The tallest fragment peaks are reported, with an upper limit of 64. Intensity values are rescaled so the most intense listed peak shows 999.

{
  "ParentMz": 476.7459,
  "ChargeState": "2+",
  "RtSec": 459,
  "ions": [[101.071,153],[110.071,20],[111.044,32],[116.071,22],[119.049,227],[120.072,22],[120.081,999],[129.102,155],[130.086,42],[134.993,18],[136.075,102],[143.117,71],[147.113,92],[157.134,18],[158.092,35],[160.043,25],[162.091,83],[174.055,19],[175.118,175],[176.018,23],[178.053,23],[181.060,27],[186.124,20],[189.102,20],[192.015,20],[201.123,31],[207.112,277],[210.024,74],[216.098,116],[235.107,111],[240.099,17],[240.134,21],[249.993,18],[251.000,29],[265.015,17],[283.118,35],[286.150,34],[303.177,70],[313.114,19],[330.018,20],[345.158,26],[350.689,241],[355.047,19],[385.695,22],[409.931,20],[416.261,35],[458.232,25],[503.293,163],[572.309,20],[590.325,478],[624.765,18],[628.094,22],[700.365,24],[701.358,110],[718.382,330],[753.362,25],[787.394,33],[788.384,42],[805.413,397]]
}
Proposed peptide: FSQSSLQR
Assignment confidence: almost certain, 99%
Next best: none close
Molecular formula: C40H65N13O14; Precursor mass error: -0.2 ppm; Share of listed intensity explained: 71%; Species: Dictyostelium discoideum; Precursor neutral mass: 951.477 Da; Order not shown by the fragments: none
Ions assigned:
y1 175.12
y2 303.18
y3 416.26
y4 503.29
y5 590.33
y6 718.38
y7 805.41
b2 235.11
y1-NH3 158.09
y2-NH3 286.15
y5-H2O 572.31
y6-NH3 701.36
y6-H2O(2+) 350.69
y7-NH3 788.38
b3-H2O 345.16
a2 207.11
SL internal 201.12
SQ internal 216.10
imm. Q 101.07
imm. F 120.08

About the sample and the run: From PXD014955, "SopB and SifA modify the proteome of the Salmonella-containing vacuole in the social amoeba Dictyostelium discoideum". The study's record names Dictyostelium discoideum and Salmonella enterica subsp. enterica serovar Typhimurium str. 14028S. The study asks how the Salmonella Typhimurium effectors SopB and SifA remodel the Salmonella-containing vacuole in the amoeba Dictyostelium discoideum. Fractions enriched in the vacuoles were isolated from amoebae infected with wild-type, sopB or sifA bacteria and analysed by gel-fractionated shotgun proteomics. Vacuole-enriched fractions run on NuPAGE 4-12% gel, each lane cut into 10 slices, reduced, alkylated, in-gel trypsin digestion, C18 desalting; nano-LC (EASY-nLC 1000, 15 cm C18, 30 min gradient) on Q Exactive Plus, DDA top-10 HCD. Recorded for this sample: fraction: gel slice 5. The sample was digested using trypsin. For these spectra the fragmentation method was HCD.